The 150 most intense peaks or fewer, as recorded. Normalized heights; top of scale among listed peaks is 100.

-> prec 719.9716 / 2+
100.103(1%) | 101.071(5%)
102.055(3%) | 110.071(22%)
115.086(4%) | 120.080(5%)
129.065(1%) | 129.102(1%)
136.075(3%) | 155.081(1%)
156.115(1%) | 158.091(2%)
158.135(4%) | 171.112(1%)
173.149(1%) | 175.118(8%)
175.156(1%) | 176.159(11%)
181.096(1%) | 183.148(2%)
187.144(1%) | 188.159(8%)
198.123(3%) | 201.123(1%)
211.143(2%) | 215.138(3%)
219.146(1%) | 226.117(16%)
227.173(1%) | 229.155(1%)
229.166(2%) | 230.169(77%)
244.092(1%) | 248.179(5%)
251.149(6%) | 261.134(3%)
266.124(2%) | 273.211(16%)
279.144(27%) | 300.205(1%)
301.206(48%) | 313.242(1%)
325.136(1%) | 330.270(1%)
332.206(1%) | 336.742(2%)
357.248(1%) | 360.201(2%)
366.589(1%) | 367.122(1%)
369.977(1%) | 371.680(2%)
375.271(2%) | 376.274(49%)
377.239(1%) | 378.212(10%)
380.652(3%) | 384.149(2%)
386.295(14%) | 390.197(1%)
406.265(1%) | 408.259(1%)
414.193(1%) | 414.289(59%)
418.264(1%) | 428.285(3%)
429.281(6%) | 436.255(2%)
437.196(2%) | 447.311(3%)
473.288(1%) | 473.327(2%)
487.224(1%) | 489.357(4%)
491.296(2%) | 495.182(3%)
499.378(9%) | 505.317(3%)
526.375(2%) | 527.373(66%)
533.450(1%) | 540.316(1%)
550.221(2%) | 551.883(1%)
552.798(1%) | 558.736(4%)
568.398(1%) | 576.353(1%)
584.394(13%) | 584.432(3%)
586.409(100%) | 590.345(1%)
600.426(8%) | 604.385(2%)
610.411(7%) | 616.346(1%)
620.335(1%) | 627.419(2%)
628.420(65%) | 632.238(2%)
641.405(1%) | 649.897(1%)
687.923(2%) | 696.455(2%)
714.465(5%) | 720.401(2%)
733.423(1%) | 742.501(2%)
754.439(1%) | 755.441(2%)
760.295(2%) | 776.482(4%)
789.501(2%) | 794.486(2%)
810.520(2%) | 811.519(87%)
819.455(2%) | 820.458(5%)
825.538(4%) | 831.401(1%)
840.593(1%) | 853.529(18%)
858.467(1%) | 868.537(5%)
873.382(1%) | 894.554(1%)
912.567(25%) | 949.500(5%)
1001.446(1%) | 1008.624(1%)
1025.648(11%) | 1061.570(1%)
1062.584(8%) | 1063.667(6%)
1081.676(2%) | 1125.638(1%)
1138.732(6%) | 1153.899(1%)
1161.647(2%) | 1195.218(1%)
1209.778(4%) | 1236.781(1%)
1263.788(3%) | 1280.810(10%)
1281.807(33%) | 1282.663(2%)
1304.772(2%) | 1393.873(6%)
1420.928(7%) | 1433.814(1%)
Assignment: [TMT6plex]-ALLTPQPLK[TMT6plex]
Est. probability: 99%
PTMs: a TMT 6/10/11-plex tag on the N-terminus and a TMT 6/10/11-plex tag on K9; Calculated monoisotopic mass: 1437.9325 Da; Precursor mass error: -2.7 ppm; Bond coverage: 8 of 8; Taxon: Nematostella vectensis; Neutral mass: 1437.929 Da; Order not shown by the fragments: none
Peaks accounted for: 101.071 Imm-Q, 183.148 internal PL-28, 187.144 internal LT-28, 198.123 internal PQ-28, 211.143 internal PL, 215.138 internal LT, 226.117 internal PQ, 227.173 internal LL, 230.169 intact tag, 273.211 a1, 301.206 b1, 376.274 y1, 386.295 a2, 406.265 y5^2, 414.289 b2, 436.255 internal PQPL, 489.357 y2, 499.378 a3, 527.373 b3, 568.398 y3-18, 586.409 y3, 600.426 a4, 610.411 b4-18, 628.420 b4, 696.455 y4-18, 714.465 y4, 794.486 y5-17, 811.519 y5, 825.538 a6, 853.529 b6, 894.554 y6-18, 912.567 y6, 1008.624 y7-17, 1025.648 y7, 1063.667 b8, 1138.732 y8

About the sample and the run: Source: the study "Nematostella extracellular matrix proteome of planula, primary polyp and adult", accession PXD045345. Species sampled: Nematostella vectensis. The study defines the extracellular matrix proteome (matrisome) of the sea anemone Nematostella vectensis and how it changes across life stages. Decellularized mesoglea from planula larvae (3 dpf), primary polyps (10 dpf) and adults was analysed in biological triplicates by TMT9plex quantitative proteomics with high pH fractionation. Conditions of this sample: material: decellularized mesoglea (extracellular matrix). The proteins were cleaved with trypsin. Measurements were performed with Q Exactive as the instrument.